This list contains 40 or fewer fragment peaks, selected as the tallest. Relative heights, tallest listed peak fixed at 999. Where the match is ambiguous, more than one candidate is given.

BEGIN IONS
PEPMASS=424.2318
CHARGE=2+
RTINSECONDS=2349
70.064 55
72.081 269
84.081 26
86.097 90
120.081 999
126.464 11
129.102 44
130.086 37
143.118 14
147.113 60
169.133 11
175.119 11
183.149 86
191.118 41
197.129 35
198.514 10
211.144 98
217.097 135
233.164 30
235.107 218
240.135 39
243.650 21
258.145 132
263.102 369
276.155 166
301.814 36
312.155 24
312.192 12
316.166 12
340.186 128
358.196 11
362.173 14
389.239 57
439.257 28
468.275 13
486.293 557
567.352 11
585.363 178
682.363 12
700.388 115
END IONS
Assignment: FN[Deamidated]VPIEK
Certainty: 99%
Calculated mass: 846.4487 Da; Precursor error: +0.4 ppm; Intensity explained: 91%; Bonds covered: 6 of 6; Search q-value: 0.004; Source protein: DNA topoisomerase I (SMACR_04614, A0A8S8ZYZ8); Residues: 881-887; Neutral mass: 846.449 Da; Stretches of unproven order: none
Annotated peaks:
147.11	y1
276.16	y2
389.24	y3
486.29	y4
243.65	y4++
585.36	y5
700.39	y6
263.10	b2
362.17	b3
129.10	y1-H2O
130.09	y1-NH3
258.15	y2-H2O
567.35	y5-H2O
235.11	a2
169.13	internal VP-CO
183.15	internal PI-CO
197.13	internal VP
211.14	internal PI
312.16	internal N[Deamidated]VP
340.19	internal PIE
439.26	internal VPIE
70.06	immonium P
72.08	immonium V
84.08	immonium K-NH3
86.10	immonium L/I
120.08	immonium F

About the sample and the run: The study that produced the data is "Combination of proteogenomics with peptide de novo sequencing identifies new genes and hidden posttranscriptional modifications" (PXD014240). The sample was prepared from Sordaria macrospora. Experimental condition: strain: R19027 (wild type); genotype: wild type; genome: PRJNA391581; material: mycelium; time: 7 days; medium: BMM liquid medium; method: trypsin digestion, pH 8. Proteins were subjected to digestion with trypsin.